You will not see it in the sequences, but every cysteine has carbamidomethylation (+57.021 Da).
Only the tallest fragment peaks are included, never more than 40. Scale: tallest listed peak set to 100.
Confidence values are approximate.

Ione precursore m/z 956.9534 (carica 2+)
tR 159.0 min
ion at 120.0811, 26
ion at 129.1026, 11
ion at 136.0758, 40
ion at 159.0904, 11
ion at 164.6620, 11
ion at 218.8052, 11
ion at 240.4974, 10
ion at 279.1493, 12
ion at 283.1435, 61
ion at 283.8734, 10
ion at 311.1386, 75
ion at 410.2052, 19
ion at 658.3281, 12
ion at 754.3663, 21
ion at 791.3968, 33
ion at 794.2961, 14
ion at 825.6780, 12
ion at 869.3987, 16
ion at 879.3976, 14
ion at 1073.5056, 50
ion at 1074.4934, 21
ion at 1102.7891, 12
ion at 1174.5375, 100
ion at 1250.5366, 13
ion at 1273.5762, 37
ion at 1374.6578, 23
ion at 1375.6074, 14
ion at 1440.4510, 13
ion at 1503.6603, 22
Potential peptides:
1) YFVETVTGFDESSLYR - firm
Mods: none
Formula: C88H125N19O29
Intensity explained: 61%
Cleavages seen: 8 of 15
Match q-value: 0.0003
Precursor neutral mass: 1911.892 Da
Order not shown by the fragments: Y1-F2, T5-V6, G8-F9, E11-S12, S13-R16
Ion assignments:
ion at 120.0811, 26 [immonium F]
ion at 129.1026, 11 [?]
ion at 136.0758, 40 [immonium Y]
ion at 159.0904, 11 [?]
ion at 164.6620, 11 [?]
ion at 218.8052, 11 [?]
ion at 240.4974, 10 [?]
ion at 279.1493, 12 [?]
ion at 283.1435, 61 [a2]
ion at 283.8734, 10 [?]
ion at 311.1386, 75 [b2]
ion at 410.2052, 19 [b3]
ion at 658.3281, 12 [?]
ion at 754.3663, 21 [y6]
ion at 791.3968, 33 [?]
ion at 794.2961, 14 [?]
ion at 825.6780, 12 [?]
ion at 869.3987, 16 [y7]
ion at 879.3976, 14 [?]
ion at 1073.5056, 50 [y9]
ion at 1074.4934, 21 [?]
ion at 1102.7891, 12 [?]
ion at 1174.5375, 100 [y10]
ion at 1250.5366, 13 [?]
ion at 1273.5762, 37 [?]
ion at 1374.6578, 23 [y12]
ion at 1375.6074, 14 [b12]
ion at 1440.4510, 13 [?]
ion at 1503.6603, 22 [?]

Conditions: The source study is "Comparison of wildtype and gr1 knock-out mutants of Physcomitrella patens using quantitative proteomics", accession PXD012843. Sample organism: Physcomitrium patens. Experimental condition: material: protonema; treatment: high light; time: 1 h; mixed genotypes: wild type background (plastid roGFP2 sensor line) and gr1 knockout. Digestion protease: trypsin. Measured on Q Exactive (HCD).